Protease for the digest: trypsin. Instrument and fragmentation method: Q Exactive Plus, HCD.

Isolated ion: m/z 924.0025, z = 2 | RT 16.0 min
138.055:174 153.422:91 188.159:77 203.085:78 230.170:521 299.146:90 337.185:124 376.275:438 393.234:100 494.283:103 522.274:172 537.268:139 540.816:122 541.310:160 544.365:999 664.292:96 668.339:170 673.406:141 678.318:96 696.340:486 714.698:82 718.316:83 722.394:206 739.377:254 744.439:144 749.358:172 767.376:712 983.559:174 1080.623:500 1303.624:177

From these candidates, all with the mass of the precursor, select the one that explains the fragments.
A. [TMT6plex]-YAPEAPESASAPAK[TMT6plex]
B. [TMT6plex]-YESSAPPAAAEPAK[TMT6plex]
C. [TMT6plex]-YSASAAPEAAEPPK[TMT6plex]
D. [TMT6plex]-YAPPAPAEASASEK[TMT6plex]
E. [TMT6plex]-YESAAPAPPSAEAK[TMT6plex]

Option B.

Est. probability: 0.99
Labelled peaks:
- tag ion, 230.170
- internal APPA, 337.185
- y1, 376.275
- b1, 393.234
- a2, 494.283
- b2, 522.274
- internal PPAAAE, 537.268
- y9^2+, 540.816
- y3, 544.365
- a4, 668.339
- y4, 673.406
- b4, 696.340
- a5, 739.377
- y5, 744.439
- b5-18, 749.358
- b5, 767.376
- y8, 983.559
- y9, 1080.623
- b11, 1303.624